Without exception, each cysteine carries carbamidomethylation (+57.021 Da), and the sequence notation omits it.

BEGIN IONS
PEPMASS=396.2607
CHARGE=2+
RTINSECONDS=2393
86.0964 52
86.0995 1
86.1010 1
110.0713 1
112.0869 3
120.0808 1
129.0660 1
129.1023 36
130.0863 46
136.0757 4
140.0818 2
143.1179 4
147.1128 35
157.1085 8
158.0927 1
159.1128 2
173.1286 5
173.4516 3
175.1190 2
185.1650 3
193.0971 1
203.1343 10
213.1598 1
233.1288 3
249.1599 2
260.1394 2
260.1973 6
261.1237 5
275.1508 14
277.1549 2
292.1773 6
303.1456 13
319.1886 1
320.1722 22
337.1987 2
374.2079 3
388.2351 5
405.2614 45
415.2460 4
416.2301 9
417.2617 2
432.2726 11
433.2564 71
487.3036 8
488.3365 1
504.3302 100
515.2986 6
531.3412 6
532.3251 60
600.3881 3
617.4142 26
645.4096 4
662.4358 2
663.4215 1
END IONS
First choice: KAFKGLK - very weak, 35%
Peak assignments: imm(L/I) at 86.10 | imm(F) at 120.08 | y1-H2O at 129.10 | y1-NH3 at 130.09 | y1 at 147.11 | y2 at 260.20 | a5 at 504.33 | b5-NH3 at 515.30 | b5 at 532.33 | a6 at 617.41 | b6 at 645.41 | y6 at 663.42

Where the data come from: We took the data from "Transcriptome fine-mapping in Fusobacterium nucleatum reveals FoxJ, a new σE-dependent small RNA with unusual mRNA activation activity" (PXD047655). The sample analysed here came from Fusobacterium nucleatum subsp. nucleatum ATCC 23726. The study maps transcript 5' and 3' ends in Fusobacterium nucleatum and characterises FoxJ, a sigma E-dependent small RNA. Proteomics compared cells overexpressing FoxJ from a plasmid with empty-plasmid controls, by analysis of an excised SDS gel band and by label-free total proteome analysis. The sample: strain: ATCC 23726; material: cells; genome: NZ_CP028109.1. Proteolysis: trypsin. Instrument: Orbitrap Fusion; fragmentation: HCD.